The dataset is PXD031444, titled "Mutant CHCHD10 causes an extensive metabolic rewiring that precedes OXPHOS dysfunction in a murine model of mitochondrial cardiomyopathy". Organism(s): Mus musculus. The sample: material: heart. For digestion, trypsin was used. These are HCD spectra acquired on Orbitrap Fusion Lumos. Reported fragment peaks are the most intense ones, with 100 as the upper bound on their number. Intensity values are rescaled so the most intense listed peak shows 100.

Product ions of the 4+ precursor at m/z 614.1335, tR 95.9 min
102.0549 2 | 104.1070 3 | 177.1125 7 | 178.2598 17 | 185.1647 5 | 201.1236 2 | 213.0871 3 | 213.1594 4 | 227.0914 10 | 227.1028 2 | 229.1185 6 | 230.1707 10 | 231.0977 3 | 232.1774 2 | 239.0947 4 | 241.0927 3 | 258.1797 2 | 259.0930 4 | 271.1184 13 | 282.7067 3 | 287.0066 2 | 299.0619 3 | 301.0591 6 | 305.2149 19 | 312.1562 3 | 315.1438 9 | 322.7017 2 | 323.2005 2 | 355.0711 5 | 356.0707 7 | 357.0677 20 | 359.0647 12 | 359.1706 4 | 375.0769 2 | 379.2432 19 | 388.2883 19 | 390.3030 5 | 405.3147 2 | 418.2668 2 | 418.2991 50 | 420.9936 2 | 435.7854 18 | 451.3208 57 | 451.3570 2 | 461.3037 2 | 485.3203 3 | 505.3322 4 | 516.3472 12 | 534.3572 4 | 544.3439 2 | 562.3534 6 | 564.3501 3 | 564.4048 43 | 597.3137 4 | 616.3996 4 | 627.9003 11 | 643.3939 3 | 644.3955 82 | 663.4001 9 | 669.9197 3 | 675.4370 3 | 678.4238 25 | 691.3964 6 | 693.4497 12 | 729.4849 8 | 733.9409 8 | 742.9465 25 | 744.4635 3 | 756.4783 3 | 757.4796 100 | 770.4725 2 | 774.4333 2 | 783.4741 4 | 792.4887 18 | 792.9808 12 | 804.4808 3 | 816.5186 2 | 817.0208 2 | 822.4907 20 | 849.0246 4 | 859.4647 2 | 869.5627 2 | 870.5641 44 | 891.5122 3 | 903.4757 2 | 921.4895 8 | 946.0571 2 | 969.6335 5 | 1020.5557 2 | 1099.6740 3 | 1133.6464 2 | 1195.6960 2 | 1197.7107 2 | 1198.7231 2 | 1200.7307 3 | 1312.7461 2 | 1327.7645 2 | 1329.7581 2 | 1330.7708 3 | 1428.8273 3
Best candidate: [TMTpro]-LPEILVETK[TMTpro]EEIK[TMTpro] (0.99)
Molecular formula: C94[13C]21H196N18[15N]6O32
Monoisotopic mass: 2452.4974 Da
Precursor mass error: +3.0 ppm
Bond coverage: 11 of 12
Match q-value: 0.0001
Precursor neutral mass: 2452.505 Da
Residues the ladder does not order: P2-E3
Annotation:
102.0549 → Imm-E
185.1647 → int LV-CO
201.1236 → int VE-CO
213.0871 → int ET-H2O
213.1594 → int LV
227.1028 → int PE
229.1185 → int VE
231.0977 → int ET
259.0930 → int EE
282.7067 → y2(2+)
305.2149 → intact tag
390.3030 → a1
418.2991 → b1
451.3208 → y1
516.3472 → int TK[TMTpro]-H2O
534.3572 → int TK[TMTpro]
544.3439 → int K[TMTpro]E-H2O
562.3534 → int K[TMTpro]E
564.4048 → y2
616.3996 → a3
627.9003 → y5(2+)
644.3955 → b3
663.4001 → int ETK[TMTpro]
675.4370 → y3-H2O
678.4238 → y6(2+)
691.3964 → int K[TMTpro]EE
693.4497 → y3
729.4849 → a4
733.9409 → y7-H2O(2+)
742.9465 → y7(2+)
757.4796 → b4
783.4741 → y8-H2O(2+)
804.4808 → y4-H2O
816.5186 → b9(2+)
817.0208 → b9(2+) isotope
822.4907 → y4
849.0246 → y9(2+)
870.5641 → b5
969.6335 → b6